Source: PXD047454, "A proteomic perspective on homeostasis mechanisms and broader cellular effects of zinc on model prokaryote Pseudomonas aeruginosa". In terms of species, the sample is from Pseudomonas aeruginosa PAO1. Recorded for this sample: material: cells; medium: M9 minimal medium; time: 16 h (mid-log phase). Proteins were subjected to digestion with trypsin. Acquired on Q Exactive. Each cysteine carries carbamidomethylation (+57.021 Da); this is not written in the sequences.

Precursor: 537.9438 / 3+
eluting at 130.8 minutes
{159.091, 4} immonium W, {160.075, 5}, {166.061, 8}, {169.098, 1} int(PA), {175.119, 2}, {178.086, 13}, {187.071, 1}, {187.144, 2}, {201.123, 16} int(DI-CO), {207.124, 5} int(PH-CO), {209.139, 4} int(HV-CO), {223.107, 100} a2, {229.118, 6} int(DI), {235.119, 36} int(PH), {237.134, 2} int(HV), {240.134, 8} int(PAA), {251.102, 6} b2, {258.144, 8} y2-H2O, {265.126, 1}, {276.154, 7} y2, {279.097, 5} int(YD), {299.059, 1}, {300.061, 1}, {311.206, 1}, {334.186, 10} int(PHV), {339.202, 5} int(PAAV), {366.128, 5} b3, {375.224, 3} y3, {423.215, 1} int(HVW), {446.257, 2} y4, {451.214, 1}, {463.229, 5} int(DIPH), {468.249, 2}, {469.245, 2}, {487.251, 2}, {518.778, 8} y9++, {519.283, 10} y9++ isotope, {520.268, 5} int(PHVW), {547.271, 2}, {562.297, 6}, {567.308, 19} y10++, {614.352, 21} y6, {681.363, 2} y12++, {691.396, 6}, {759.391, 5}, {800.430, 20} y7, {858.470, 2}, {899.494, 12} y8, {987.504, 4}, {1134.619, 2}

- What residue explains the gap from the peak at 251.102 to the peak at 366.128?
  Measured gap 115.026 versus residue mass 115.027: a match to aspartate (D).

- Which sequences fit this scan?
  SYDIPHVWPAAVEK
Probability: 99%
Other possibilities: none found

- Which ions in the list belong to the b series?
  b2 and b3.

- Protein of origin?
  Ribonuclease R (rnr, Q9HUM7), residues 234 to 247.

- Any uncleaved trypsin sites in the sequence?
  No missed cleavages.